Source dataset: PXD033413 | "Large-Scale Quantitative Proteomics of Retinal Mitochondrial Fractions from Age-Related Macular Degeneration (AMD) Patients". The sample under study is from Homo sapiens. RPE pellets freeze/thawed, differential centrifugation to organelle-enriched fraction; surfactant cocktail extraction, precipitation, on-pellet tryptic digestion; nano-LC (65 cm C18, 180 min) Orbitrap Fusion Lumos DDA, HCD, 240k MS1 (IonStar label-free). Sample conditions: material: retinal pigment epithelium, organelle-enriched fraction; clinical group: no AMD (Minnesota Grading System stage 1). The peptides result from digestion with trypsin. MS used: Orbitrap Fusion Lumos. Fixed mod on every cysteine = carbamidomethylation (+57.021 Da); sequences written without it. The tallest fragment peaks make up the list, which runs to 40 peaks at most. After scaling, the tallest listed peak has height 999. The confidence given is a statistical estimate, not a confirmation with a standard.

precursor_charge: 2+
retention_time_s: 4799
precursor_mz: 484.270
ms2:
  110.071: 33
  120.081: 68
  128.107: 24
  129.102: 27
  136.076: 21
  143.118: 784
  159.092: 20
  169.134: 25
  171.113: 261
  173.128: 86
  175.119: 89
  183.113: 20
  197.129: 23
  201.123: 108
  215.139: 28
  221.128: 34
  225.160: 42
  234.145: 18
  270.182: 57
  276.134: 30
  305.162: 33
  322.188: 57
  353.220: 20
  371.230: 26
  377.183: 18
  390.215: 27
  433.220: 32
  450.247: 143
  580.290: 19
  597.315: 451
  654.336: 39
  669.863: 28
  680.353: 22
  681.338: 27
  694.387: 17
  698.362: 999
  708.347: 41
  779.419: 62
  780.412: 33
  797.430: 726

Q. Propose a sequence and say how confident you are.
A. GIVTFQFR
Probability correct: 99%

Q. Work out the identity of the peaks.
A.
- 120.081: imm F
- 143.118: a2+
- 171.113: b2+
- 173.128: int. VT-CO
- 175.119: y1+
- 183.113: int. VT-H2O
- 201.123: int. VT
- 270.182: b3+
- 276.134: int. FQ
- 305.162: y2-NH3+
- 322.188: y2+
- 353.220: b4-H2O+
- 371.230: b4+
- 377.183: int. TFQ
- 390.215: y6-H2O++
- 433.220: y3-NH3+
- 450.247: y3+
- 580.290: y4-NH3+
- 597.315: y4+
- 680.353: y5-H2O+
- 681.338: y5-NH3+
- 698.362: y5+
- 779.419: y6-H2O+
- 780.412: y6-NH3+
- 797.430: y6+

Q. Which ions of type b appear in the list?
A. b2, b3 and b4.